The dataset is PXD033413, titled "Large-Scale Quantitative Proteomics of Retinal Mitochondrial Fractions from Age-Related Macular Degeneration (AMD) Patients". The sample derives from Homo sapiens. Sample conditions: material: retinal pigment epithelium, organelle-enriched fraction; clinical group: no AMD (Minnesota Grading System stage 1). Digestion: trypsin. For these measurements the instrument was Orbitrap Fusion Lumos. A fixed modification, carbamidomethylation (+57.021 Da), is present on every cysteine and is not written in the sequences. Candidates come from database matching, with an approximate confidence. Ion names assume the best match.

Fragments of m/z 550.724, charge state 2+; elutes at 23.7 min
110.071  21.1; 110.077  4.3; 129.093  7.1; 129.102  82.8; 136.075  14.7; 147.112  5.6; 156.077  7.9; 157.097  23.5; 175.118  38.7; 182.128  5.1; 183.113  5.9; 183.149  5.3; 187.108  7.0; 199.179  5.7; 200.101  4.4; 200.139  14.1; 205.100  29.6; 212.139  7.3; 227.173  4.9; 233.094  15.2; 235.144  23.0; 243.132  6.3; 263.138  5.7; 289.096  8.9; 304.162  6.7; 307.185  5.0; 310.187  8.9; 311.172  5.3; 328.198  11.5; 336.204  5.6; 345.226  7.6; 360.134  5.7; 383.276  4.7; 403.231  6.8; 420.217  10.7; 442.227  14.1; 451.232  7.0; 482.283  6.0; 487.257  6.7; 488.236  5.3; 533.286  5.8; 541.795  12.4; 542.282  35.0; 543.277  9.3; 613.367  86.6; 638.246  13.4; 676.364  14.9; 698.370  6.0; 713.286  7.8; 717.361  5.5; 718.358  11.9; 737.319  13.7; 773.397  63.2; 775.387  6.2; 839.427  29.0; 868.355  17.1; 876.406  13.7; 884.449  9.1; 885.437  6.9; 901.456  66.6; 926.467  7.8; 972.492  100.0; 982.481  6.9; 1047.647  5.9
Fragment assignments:
110.071	Imm-H
156.077	y1
205.100	a2
233.094	b2
638.246	y5
737.319	y6
868.355	y7
Match: TMMVNCHAH [0.65]
Observed mass: 1099.433 Da